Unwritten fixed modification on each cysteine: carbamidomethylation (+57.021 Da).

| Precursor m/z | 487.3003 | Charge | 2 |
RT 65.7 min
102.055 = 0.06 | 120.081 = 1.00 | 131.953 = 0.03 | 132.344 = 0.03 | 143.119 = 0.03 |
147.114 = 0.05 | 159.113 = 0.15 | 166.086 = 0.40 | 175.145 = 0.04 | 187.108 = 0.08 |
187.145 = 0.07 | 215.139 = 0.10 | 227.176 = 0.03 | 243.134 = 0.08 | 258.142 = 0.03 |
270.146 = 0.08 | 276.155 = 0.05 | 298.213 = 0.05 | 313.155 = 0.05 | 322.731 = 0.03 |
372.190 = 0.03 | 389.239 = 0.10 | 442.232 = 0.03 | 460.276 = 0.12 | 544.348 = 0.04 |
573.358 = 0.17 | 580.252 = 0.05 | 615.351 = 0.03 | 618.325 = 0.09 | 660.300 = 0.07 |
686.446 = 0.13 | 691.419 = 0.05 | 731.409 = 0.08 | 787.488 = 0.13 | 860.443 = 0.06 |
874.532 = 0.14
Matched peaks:
y(1) +K 147.114
y(2) +E 276.155
y(3) +I 389.239
y(4) +A 460.276
y(5) +L 573.358
y(6) +L 686.446
y(7) +T 787.488
y(8) +S 874.532
b(2) +VS 187.108
y(2)-H2O 258.142
b(3)-H2O 270.146
a(2) 159.113
internal-LLA 298.213
immonium E 102.055
Peptide call: VSTLLAIEK (99%)
Matched intensity: 36%; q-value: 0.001; Observed mass: 972.586 Da

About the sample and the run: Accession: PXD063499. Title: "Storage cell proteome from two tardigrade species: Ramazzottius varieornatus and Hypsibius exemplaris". Organisms in this study: Ramazzottius varieornatus and Hypsibius exemplaris. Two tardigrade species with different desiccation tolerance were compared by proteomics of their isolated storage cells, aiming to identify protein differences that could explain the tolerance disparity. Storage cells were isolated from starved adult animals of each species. Recorded for this sample: material: storage cells; treatment: starved 48 h. Proteins were digested with trypsin. The mass spectrometer used was Orbitrap Exploris 480, with HCD as the fragmentation method.